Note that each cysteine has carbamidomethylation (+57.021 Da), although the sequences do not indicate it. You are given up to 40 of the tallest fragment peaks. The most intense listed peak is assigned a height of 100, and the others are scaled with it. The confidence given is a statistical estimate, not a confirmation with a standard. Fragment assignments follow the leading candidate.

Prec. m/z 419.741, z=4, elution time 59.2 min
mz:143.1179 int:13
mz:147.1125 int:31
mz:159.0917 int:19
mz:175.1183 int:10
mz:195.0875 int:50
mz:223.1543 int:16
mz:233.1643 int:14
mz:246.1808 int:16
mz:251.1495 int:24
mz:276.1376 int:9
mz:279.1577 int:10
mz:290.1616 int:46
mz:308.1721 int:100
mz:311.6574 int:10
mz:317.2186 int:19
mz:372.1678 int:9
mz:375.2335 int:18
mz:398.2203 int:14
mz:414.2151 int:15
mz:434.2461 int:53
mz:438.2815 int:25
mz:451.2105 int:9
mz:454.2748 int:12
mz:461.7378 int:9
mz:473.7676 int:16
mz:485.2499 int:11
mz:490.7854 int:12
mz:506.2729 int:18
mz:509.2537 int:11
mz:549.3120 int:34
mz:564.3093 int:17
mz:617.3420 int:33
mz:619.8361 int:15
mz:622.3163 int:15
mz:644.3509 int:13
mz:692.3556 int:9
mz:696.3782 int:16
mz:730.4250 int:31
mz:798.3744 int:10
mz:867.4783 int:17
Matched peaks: y1 (147.1125), b2 (195.0875), int LH-CO (223.1543), y2 (246.1808), int LH (251.1495), b3-H2O (290.1616), b3 (308.1721), y3 (317.2186), int YHA (372.1678), int FLH (398.2203), int HIY (414.2151), y7^2+ (434.2461), y4 (454.2748), b8^2+ (473.7676), int IYHA (485.2499), y8^2+ (490.7854), b5 (549.3120), y5 (617.3420), y10-NH3^2+ (619.8361), b6 (696.3782), y6 (730.4250), y7 (867.4783)
Shortlist:
1) HGILQFLHIYHAVK (confident, 99%)
Modified residues: none
Chemical formula: C81H122N22O17
Theoretical neutral mass: 1674.9358 Da
Intensity explained: 71%
Backbone bonds with an ion: 11 of 13
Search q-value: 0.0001
Observed mass: 1674.935 Da

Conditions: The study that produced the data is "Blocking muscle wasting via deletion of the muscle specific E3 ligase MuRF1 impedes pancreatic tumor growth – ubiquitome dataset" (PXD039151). Organism: Mus musculus. Protease used: trypsin. For these measurements the instrument was Orbitrap Fusion Lumos and fragmentation was done by HCD.